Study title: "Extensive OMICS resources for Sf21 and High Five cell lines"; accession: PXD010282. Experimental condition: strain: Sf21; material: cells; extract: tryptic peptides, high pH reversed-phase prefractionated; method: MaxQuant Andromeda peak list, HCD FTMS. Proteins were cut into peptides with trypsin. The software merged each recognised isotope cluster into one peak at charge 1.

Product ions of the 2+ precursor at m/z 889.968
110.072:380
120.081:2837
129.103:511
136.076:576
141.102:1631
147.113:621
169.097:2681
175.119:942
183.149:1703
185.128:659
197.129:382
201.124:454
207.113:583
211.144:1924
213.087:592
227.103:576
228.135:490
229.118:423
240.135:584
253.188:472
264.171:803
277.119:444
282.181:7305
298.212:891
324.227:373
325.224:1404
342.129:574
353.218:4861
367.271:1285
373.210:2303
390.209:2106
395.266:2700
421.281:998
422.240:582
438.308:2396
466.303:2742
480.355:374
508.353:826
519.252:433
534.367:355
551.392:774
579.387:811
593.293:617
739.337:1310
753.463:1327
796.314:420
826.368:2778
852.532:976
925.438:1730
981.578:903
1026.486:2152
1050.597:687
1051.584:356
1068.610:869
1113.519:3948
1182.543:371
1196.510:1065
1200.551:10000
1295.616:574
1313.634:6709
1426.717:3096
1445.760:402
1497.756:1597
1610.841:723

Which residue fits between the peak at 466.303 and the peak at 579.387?
Spacing 113.084 -> leucine or isoleucine (L/I), residue mass 113.084.

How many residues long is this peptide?
18 amino acid residues.

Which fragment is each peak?
1200.551  y12
282.181  b3
1313.634  y13
353.218  b4
1113.519  y11
1426.717  y14
826.368  y8
466.303  b5
395.266  int(PLAL)
169.097  b2
438.308  a5
1026.486  y10
390.209  y4
211.144  int(PL)
925.438  y9
183.149  int(PL-CO)
141.102  a2
1497.756  y15
325.224  a4
739.337  y7
175.119  y1
298.212  int(LAL)
508.353  int(PLALL)
579.387  b6
264.171  b3-H2O
551.392  a6
1610.841  y16
185.128  int(LA)
136.076  imm(Y)
1295.616  y13-H2O
201.124  int(LS)
519.252  y5
1182.543  y12-H2O

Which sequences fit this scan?
APLALLSSTVSGYEGTGR [high, 99%]